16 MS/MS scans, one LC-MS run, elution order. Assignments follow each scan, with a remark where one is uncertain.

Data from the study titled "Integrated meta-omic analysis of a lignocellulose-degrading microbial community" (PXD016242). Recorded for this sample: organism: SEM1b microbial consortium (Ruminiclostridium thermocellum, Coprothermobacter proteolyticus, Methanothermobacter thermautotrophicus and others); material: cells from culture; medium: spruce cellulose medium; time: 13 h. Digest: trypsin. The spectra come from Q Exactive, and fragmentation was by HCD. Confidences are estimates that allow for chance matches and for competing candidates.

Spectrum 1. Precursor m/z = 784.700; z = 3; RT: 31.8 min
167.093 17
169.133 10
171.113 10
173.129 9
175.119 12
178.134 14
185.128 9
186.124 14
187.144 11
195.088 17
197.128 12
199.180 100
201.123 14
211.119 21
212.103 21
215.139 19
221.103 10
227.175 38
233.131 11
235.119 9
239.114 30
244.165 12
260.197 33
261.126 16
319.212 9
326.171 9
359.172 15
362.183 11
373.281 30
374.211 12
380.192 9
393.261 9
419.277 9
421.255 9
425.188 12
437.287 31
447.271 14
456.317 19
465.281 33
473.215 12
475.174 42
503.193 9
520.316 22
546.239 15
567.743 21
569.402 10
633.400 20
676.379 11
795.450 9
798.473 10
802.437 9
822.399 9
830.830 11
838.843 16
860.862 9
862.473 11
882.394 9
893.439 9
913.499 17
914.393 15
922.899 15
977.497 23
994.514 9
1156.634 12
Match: IITHPNFNGNTLDNDIM[+15.9949]LIK and an iron(III) ion in place of three protons (+52.911 Da), position not fixed by the fragments
Reliability: 40%
Peak annotations: y2+ +IK = 260.20; y3+ +L = 373.28; y3++ = 187.14; y4+ +M[+15.9949] = 520.32; y5+ +I = 633.40; y7+ +ND = 862.47; b2+ +II = 227.18; b4+ +TH = 465.28; b6+ +PN = 676.38; b9+ +FNG = 994.51; y4-CH4SO+ = 456.32; y5-CH4SO+ = 569.40; y7-CH4SO+ = 798.47; b4-H2O+ = 447.27; a2+ = 199.18; a4+ = 437.29; int. PNF = 359.17; int. IM[+15.9949]L = 374.21; int. PNFN = 473.22

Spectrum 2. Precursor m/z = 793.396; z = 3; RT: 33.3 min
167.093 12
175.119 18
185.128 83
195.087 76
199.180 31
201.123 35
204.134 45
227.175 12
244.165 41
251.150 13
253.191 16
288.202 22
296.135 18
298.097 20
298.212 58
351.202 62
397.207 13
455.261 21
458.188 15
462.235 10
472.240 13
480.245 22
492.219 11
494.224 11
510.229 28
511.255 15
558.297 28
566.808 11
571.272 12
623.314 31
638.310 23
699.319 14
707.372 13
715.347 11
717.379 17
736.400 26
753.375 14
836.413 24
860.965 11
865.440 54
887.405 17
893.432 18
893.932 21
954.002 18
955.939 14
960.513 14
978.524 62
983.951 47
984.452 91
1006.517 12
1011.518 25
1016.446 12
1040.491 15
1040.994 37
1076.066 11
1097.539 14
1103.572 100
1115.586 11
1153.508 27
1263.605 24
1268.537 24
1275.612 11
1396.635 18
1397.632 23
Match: LALIGAEEAIKDHEYFC[+57.0215]EIR with an M+1 precursor
Reliability: 90%
Peak annotations: y1+ +R = 175.12; y2+ +I = 288.20; y6+ = 887.41; y7+ +E = 1016.45; y8+ +H = 1153.51; y9+ +D = 1268.54; y10+ +K = 1396.64; y16++ = 983.95; y17++ +I = 1040.49; b2+ +LA = 185.13; b3+ +L = 298.21; int. KDHE = 510.23; y16++ isotope = 984.45; y17++ isotope = 1040.99; y10+ isotope = 1397.63

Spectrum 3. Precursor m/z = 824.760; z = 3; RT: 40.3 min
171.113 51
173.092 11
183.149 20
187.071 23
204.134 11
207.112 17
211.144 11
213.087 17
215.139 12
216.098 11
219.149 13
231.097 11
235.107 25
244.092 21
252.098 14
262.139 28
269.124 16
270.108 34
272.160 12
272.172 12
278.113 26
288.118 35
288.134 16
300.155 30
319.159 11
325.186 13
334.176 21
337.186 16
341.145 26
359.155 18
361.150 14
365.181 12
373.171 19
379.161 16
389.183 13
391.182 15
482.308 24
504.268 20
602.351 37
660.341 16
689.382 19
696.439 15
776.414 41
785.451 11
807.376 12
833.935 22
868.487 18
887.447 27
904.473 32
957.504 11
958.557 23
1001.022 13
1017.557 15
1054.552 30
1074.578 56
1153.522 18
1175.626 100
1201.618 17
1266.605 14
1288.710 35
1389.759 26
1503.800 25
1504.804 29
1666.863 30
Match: IGETASFVYNTITGIQSGKIEDK with an M+1 precursor
Reliability: 99%
Peak annotations: y2+ +DK = 262.14; y3+ +E = 391.18; y4+ +I = 504.27; y6+ +GK = 689.38; y7+ +S = 776.41; y8+ +Q = 904.47; y9+ +I = 1017.56; y10+ +G = 1074.58; y11+ +T = 1175.63; y12+ +I = 1288.71; y13+ +T = 1389.76; y14+ +N = 1503.80; y15+ +Y = 1666.86; y15++ = 833.94; b2+ +IG = 171.11; b3+ +E = 300.16; y3-H2O+ = 373.17; y8-NH3+ = 887.45; a3+ = 272.16; int. TA = 173.09; int. GE = 187.07; int. SF-CO = 207.11; int. ET-H2O = 213.09; int. TI = 215.14; int. NT = 216.10; int. ET = 231.10; int. SF = 235.11; int. GET-H2O = 270.11; int. YN = 278.11; int. GET = 288.12; int. SFV = 334.18; int. GETA = 359.16; int. YNT-H2O = 361.15; int. YNT = 379.16; y14+ isotope = 1504.80

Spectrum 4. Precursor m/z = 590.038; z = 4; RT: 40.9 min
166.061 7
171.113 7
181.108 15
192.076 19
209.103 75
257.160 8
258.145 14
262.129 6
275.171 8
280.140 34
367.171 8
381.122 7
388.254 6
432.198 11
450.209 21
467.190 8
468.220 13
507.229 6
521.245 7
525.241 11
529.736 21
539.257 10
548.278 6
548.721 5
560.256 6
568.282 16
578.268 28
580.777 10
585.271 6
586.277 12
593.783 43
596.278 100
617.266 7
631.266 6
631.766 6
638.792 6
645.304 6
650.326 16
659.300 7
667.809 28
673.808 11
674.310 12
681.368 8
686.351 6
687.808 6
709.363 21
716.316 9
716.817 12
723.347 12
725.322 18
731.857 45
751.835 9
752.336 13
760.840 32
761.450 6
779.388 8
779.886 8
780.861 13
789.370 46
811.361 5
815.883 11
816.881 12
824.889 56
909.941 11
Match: AHASTAGLADYLPAVC[+57.0215]GYLIQK, carrying a calcium ion in place of two protons (+37.947 Da) at an undetermined site
Reliability: 90%
Peak annotations: y2+ +QK = 275.17; y3+ +I = 388.25; y13++ = 789.37; y14++ +A = 824.89; y16++ +GL = 909.94; b2+ +AH = 209.10; b3+ +A = 280.14; b4+ +S = 367.17; b5+ +T = 468.22; b6+ +A = 539.26; b7+ +G = 596.28; b8+ +L = 709.36; b10++ +AD[+37.9469] = 467.19; b11++ +Y = 548.72; y2-H2O+ = 257.16; y2-NH3+ = 258.15; y13-NH3++ = 780.86; y14-H2O++ = 815.88; b3-H2O+ = 262.13; b5-H2O+ = 450.21; b6-H2O+ = 521.25; b7-H2O+ = 578.27; a2+ = 181.11; a7+ = 568.28; a8+ = 681.37; int. GL = 171.11; int. C[+57.0215]GY = 381.12

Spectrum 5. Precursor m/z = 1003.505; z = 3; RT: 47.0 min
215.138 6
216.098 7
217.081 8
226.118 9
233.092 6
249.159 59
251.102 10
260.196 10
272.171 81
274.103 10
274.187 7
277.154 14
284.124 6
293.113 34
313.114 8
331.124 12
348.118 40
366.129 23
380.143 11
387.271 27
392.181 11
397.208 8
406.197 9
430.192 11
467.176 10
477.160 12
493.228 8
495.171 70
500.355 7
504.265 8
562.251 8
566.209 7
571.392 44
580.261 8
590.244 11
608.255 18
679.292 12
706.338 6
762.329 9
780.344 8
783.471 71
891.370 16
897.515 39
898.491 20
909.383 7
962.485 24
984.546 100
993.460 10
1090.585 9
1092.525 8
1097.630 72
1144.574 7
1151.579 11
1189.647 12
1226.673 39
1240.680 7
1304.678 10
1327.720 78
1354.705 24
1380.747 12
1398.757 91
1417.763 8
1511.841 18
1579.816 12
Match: YIDTNVSADYSFTLLDVKPM[+15.9949]TIDEIK with an M+1 precursor
Reliability: 80%
Also possible: YIDTN[+0.9840]VSADYSFTLLDVKPM[+15.9949]TIDEIK [10%]
A deamidated peptide is hard to tell from a heavier isotope of the unmodified one.
Peak annotations for the leading candidate: y2+ +IK = 260.20; y4+ +DE = 504.27; y8+ = 962.49; y9+ +K = 1090.59; y10+ +V = 1189.65; y11+ +D = 1304.68; y12+ +L = 1417.76; y20++ = 1151.58; b2+ +YI = 277.15; b3+ +D = 392.18; b4+ +T = 493.23; b6+ +NV = 706.34; y8-CH4SO+ = 898.49; y11-CH4SO+ = 1240.68; b5-NH3+ = 590.24; a2+ = 249.16

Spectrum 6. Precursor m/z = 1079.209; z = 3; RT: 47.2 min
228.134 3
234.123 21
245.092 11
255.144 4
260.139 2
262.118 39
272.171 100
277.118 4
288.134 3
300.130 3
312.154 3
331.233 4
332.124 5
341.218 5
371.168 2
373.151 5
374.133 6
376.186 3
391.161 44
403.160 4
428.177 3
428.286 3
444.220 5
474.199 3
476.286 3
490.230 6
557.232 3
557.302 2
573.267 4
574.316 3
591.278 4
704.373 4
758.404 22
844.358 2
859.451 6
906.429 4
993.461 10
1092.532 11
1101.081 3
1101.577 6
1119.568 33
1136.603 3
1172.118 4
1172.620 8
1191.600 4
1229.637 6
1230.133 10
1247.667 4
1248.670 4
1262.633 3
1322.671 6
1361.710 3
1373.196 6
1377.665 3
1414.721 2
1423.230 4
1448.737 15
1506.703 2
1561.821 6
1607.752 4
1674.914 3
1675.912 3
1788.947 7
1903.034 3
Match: NFEVTWDAANNAINLISNKPYTPSGGELAK with an M+1 precursor
Reliability: 99%
Peak annotations: y3+ +LAK = 331.23; y6+ +GGE = 574.32; y8+ +PS = 758.40; y9+ +T = 859.45; y11+ +PY = 1119.57; y12+ +K = 1247.67; y13+ +N = 1361.71; y14+ +S = 1448.74; y15+ +I = 1561.82; y16+ +L = 1674.91; y17+ +N = 1788.95; y21++ = 1101.08; y22++ +A = 1136.60; y23++ +A = 1172.12; y24++ +D = 1229.64; y25++ +W = 1322.67; y26++ +T = 1373.20; b2+ +NF = 262.12; b3+ +E = 391.16; b4+ +V = 490.23; b5+ +T = 591.28; b2-NH3+ = 245.09; b3-H2O+ = 373.15; b3-NH3+ = 374.13; b5-H2O+ = 573.27; a2+ = 234.12; int. IN = 228.13; int. TW-CO = 260.14; int. FE = 277.12; int. TW = 288.13; int. ANN = 300.13; int. INL = 341.22; int. AANN = 371.17; int. FEV = 376.19; int. TWD = 403.16; int. PSGGE = 428.18; int. TWDA = 474.20; y21++ isotope = 1101.58; y23++ isotope = 1172.62; y24++ isotope = 1230.13; y12+ isotope = 1248.67; y16+ isotope = 1675.91

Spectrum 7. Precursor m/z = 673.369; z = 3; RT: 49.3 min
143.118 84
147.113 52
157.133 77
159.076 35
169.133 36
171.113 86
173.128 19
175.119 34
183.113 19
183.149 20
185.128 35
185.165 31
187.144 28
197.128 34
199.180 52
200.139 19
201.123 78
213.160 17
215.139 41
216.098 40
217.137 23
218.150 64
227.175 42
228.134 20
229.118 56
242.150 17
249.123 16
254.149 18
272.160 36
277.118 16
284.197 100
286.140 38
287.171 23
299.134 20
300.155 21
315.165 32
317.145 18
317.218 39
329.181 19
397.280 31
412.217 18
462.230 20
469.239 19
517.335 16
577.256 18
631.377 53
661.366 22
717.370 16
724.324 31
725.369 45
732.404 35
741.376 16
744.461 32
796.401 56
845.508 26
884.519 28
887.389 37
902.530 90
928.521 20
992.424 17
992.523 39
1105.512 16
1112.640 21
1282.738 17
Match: AVLLLSGGIDSPVAGW[+3.9949]M[+15.9949]IAK
Reliability: 40%
Peak annotations: y1+ +K = 147.11; y2+ +A = 218.15; y6+ = 725.37; y7+ +A = 796.40; y9+ +PV = 992.52; b2+ +AV = 171.11; b3+ +L = 284.20; b4+ +L = 397.28; y2-H2O+ = 200.14; y2-NH3+ = 201.12; y6-CH4SO+ = 661.37; y7-CH4SO+ = 732.40; y9-CH4SO+ = 928.52; a2+ = 143.12; int. GGI = 228.13; int. GID = 286.14; int. LSGG = 315.17

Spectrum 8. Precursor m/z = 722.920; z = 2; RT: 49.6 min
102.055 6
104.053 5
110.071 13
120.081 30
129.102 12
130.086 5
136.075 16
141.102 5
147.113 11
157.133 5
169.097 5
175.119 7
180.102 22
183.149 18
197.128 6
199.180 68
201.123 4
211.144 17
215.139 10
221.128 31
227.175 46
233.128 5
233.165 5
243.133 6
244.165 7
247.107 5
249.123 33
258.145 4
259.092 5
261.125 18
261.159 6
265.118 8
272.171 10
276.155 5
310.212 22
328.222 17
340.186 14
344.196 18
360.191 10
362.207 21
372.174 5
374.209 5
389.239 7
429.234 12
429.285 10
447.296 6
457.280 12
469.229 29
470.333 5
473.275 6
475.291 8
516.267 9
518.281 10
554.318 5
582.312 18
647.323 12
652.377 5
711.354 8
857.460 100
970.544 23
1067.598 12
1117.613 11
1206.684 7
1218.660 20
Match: unassigned

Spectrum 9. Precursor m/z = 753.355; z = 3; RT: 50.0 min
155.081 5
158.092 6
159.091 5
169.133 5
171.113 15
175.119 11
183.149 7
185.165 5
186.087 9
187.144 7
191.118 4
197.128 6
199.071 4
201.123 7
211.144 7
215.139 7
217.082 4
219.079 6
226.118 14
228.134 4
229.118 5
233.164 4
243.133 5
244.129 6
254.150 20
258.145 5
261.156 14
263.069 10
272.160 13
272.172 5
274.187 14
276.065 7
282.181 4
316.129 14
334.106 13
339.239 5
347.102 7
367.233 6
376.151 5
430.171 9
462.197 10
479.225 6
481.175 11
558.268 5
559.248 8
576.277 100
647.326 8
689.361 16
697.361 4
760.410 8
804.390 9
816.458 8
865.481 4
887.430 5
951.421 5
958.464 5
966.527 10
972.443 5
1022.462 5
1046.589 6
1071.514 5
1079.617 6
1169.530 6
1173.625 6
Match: GLTLC[+57.0215]DATSAVFAM[+15.9949]DIPW[+31.9898]NK
Reliability: 90%
Peak annotations: y2+ +NK = 261.16; y3+ +W[+31.9898] = 479.23; y4+ +P = 576.28; y5+ +I = 689.36; y6+ +D = 804.39; y7+ +M[+15.9949] = 951.42; y8+ +A = 1022.46; y9+ +F = 1169.53; b2+ +GL = 171.11; b3+ +T = 272.16; y2-NH3+ = 244.13; y3-NH3+ = 462.20; y4-H2O+ = 558.27; y4-NH3+ = 559.25; y7-CH4SO+ = 887.43; y8-CH4SO+ = 958.46; b3-H2O+ = 254.15; b4-H2O+ = 367.23; b10-H2O+ = 972.44; b11-H2O+ = 1071.51; int. IP-CO = 183.15; int. LT-CO = 187.14; int. LT-H2O = 197.13; int. DI-CO = 201.12; int. IP = 211.14; int. LT = 215.14; int. AM[+15.9949] = 219.08; int. DI = 229.12; int. SAV = 258.15; int. M[+15.9949]D = 263.07; int. C[+57.0215]D = 276.07; int. PW[+31.9898] = 316.13; int. AM[+15.9949]D = 334.11; int. C[+57.0215]DA = 347.10; int. M[+15.9949]DI = 376.15; int. PW[+31.9898]N = 430.17; int. FAM[+15.9949]D = 481.18; imm. W = 159.09

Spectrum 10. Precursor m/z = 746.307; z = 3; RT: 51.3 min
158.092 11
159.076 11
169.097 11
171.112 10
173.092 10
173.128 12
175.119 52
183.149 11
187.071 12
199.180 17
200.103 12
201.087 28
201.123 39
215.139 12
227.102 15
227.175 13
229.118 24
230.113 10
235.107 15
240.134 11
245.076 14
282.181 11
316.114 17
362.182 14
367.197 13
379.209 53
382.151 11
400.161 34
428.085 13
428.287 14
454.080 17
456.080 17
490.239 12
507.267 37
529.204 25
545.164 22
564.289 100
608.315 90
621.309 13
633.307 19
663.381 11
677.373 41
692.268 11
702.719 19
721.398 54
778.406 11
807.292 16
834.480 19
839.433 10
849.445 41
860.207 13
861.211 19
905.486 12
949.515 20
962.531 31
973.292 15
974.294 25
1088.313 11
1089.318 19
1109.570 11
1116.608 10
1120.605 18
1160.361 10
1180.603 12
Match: DFHEYDLDAEDLLTQGFR with an iron(III) ion in place of three protons (+52.911 Da) (unlocalised)
Reliability: 90%
Peak annotations: y1+ +R = 175.12; y3+ +GF = 379.21; y4+ +Q = 507.27; y5+ +T = 608.32; y6+ +L = 721.40; y7+ +L = 834.48; y8+ +D = 949.52; b3+ +DFH = 400.16; b4+ +E = 529.20; b5+ +Y = 692.27; b6+ +D[+52.9115] = 860.21; b7+ +L = 973.29; b8+ +D = 1088.31; y1-NH3+ = 158.09; y3-NH3+ = 362.18; y4-NH3+ = 490.24; b3-H2O+ = 382.15; a2+ = 235.11; int. DAE = 316.11

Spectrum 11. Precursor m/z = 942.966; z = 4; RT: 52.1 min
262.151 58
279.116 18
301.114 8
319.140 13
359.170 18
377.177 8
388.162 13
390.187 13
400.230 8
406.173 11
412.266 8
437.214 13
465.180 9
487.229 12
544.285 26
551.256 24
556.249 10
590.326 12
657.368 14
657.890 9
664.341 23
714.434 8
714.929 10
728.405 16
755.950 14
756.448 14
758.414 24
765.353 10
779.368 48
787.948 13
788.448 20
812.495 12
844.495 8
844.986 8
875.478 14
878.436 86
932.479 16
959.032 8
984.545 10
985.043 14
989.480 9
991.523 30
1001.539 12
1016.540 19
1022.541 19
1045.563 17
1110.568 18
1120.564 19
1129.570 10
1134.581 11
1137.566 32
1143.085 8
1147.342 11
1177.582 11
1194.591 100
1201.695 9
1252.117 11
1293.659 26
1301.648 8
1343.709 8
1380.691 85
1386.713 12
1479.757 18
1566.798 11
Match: MFADPFNTAGLVIDPSLHN[+0.9840]GYEFEVFDVVEHKK with an M+2 precursor
Reliability: 65%
Also possible: MFADPFNTAGLVIDPSLHNGYEFEVFDVVEHKK with an M+3 precursor [15%]
A deamidated peptide is hard to tell from a heavier isotope of the unmodified one.
Peak annotations for the leading candidate: y3+ +HKK = 412.27; y8+ = 1001.54; y16++ = 989.48; y21++ = 1252.12; y22++ +V = 1301.65; y24++ +GL = 1386.71; b2+ +MF = 279.12; b4+ +AD = 465.18; y4-H2O++ = 262.15

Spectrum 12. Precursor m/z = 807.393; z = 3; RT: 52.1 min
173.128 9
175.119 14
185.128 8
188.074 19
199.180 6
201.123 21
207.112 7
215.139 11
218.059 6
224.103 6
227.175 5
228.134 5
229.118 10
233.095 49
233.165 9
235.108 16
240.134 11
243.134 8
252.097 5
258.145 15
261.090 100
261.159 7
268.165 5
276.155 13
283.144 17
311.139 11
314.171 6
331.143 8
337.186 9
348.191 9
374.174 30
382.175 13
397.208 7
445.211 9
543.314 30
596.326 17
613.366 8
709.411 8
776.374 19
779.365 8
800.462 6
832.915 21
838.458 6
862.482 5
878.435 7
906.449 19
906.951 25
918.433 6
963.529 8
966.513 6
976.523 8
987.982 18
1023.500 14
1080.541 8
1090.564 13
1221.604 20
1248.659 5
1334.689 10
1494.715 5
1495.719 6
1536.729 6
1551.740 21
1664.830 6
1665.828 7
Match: MEIAYFLGC[+57.0215]IMNNRYPGIEK with an M+1 precursor
Reliability: 99%
Peak annotations: y2+ +EK = 276.16; y5+ +PGI = 543.31; y7+ +RY = 862.48; y8+ +N = 976.52; y9+ +N = 1090.56; y10+ +M = 1221.60; y11+ +I = 1334.69; y12+ +C[+57.0215] = 1494.72; y13+ +G = 1551.74; y13++ = 776.37; y14+ +L = 1664.83; y14++ = 832.92; y15++ +F = 906.45; y16++ +Y = 987.98; y17++ +A = 1023.50; b2+ +ME = 261.09; b3+ +I = 374.17; b4+ +A = 445.21; y2-H2O+ = 258.15; a2+ = 233.10; int. IA = 185.13; int. AY-CO = 207.11; int. EI-CO = 215.14; int. GC[+57.0215] = 218.06; int. FL-CO = 233.17; int. AY = 235.11; int. EI = 243.13; int. FL = 261.16; int. PGI = 268.17; int. YF-CO = 283.14; int. YF = 311.14; int. EIA = 314.17; int. LGC[+57.0215] = 331.14; int. IAY = 348.19; int. AYF = 382.18; int. PGIE = 397.21; y15++ isotope = 906.95; y12+ isotope = 1495.72; y14+ isotope = 1665.83

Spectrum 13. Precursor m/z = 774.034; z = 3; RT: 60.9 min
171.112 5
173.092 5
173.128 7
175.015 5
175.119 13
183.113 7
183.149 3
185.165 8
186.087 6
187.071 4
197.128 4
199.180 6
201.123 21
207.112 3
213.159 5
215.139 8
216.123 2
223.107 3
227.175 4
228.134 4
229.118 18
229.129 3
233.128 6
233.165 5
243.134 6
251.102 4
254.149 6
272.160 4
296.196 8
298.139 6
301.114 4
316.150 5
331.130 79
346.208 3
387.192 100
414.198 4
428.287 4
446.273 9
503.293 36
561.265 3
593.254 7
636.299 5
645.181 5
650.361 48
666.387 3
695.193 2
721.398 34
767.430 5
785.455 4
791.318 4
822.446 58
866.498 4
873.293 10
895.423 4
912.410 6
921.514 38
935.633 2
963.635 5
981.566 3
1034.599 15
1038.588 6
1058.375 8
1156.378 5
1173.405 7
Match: VESYNC[+47.9847]ENADIIVTAFGTVAR
Reliability: 85%
Peak annotations: y1+ +R = 175.12; y4+ +TVA = 446.27; y5+ +G = 503.29; y6+ +F = 650.36; y7+ +A = 721.40; y8+ +T = 822.45; y9+ +V = 921.51; y10+ +I = 1034.60; b2+ +VE = 229.12; b3+ +S = 316.15; b5+ +YN = 593.25; b7+ +C[+47.9847]E = 873.29; b9+ +NA = 1058.38; b10+ +D = 1173.41; y2-NH3+ = 229.13; b3-H2O+ = 298.14; b10-NH3+ = 1156.38; a2+ = 201.12; int. VA = 171.11; int. TA = 173.09; int. IV-CO = 185.17; int. NA = 186.09; int. AD = 187.07; int. II-CO = 199.18; int. IV = 213.16; int. SY-CO = 223.11; int. II = 227.18; int. SY = 251.10; int. VTA-H2O = 254.15; int. VTA = 272.16; int. NAD = 301.11; int. NADI = 414.20

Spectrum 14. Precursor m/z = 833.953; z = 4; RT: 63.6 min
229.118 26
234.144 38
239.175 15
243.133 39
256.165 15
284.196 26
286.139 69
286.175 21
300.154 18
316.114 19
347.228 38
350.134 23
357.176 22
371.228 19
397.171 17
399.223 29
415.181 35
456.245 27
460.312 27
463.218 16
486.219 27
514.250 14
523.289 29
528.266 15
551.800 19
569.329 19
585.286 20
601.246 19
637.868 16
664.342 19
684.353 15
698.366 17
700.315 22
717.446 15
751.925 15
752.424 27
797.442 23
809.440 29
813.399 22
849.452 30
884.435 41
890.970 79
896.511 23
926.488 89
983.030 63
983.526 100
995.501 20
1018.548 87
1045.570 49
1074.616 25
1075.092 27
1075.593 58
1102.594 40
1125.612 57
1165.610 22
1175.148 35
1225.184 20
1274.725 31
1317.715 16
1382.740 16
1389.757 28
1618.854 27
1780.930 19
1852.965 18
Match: AVIDGLEADVVTLALAYDIDSINKN[+0.9840]KEILSK with an M+1 precursor
Reliability: 50%
Also possible: AVIDGLEADVVTLALAYDIDSIN[+0.9840]KNKEILSK with an M+1 precursor [40%]
Peak annotations for the leading candidate: y2+ +SK = 234.14; y3+ +L = 347.23; y4+ +I = 460.31; y6+ +KE = 717.45; y9+ +NKN[+0.9840] = 1074.62; y11+ +SI = 1274.73; y11++ = 637.87; y12+ +D = 1389.76; y13++ +I = 751.93; y14++ +D = 809.44; y15+ +Y = 1780.93; y15++ = 890.97; y16++ +A = 926.49; y17++ +L = 983.03; y18++ +A = 1018.55; y19++ +L = 1075.09; y20++ +T = 1125.61; y21++ +V = 1175.15; y24++ +ADV = 1317.72; b3+ +AVI = 284.20; b4+ +D = 399.22; b5+ +G = 456.25; b6+ +L = 569.33; b7+ +E = 698.37; b9+ +AD = 884.44; y5-H2O++ = 286.18; b12-H2O+ = 1165.61; a4+ = 371.23; int. ID = 229.12; int. LE = 243.13; int. ALA = 256.17; int. IDG = 286.14; int. GLE = 300.15; int. EAD = 316.11; int. AYD = 350.13; int. DGLE = 415.18; int. LAYD = 463.22; y13++ isotope = 752.42; y17++ isotope = 983.53; y19++ isotope = 1075.59

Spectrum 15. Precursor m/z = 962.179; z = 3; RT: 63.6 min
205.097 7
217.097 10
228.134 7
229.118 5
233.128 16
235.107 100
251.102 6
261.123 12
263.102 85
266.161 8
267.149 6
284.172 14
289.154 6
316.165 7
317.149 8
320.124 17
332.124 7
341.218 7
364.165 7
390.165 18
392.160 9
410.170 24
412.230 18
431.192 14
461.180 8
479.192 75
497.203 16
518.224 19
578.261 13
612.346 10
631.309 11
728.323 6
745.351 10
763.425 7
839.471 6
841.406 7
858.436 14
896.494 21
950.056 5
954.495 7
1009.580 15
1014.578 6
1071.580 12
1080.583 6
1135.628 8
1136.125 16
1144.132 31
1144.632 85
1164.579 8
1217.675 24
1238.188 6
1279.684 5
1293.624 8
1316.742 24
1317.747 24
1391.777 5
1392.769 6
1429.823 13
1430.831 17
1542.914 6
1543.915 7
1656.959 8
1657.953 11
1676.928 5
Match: DFFSVPYEQLNLIVAHLGGGISIGAHK with an M+2 precursor
Reliability: 65%
Also possible: DFFSVPYEQLN[+0.9840]LIVAHLGGGISIGAHK with an M+1 precursor [20%]; DFFSVPYEQ[+0.9840]LNLIVAHLGGGISIGAHK with an M+1 precursor [15%]
A deamidated peptide is hard to tell from a heavier isotope of the unmodified one.
Peak annotations for the leading candidate: y2+ +HK = 284.17; y4+ +GA = 412.23; y6+ +SI = 612.35; y9+ +GGI = 839.47; y10+ +G = 896.49; y11+ +L = 1009.58; y13+ +AH = 1217.68; y14+ +V = 1316.74; y15+ +I = 1429.82; y16+ +L = 1542.91; y17+ +N = 1656.96; y22++ = 1144.13; b2+ +DF = 263.10; b3+ +F = 410.17; b4+ +S = 497.20; y2-H2O+ = 266.16; b3-H2O+ = 392.16; b4-H2O+ = 479.19; b5-H2O+ = 578.26; a2+ = 235.11; int. LN = 228.13; int. PY-CO = 233.13; int. PY = 261.12; int. LNL = 341.22; int. PYE = 390.17; int. PYEQ = 518.22; int. PYEQL = 631.31; int. PYEQLN = 745.35; y22++ isotope = 1144.63; y14+ isotope = 1317.75; y15+ isotope = 1430.83; y16+ isotope = 1543.92; y17+ isotope = 1657.95

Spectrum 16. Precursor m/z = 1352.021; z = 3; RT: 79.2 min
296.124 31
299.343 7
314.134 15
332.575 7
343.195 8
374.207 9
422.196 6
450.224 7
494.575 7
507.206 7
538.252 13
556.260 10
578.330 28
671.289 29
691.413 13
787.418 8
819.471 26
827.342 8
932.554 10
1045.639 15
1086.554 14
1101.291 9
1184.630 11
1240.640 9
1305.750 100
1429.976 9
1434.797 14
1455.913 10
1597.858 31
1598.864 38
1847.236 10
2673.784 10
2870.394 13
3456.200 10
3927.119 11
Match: FGGGPVGLDTLAATIGEEPDTIEDVYEPYLLQLGFINK with an M+2 precursor
Reliability: 60%
Peak annotations: y5+ = 578.33; y6+ +L = 691.41; y7+ +Q = 819.47; y8+ +L = 932.55; y9+ +L = 1045.64; y11+ +PY = 1305.75; y12+ +E = 1434.80; y13+ +Y = 1597.86; int. PDT-H2O = 296.12; int. PDT = 314.13; int. ATIG = 343.20; int. PYL = 374.21; int. EDVY = 507.21; int. PDTIE = 556.26; int. PDTIED = 671.29; y13+ isotope = 1598.86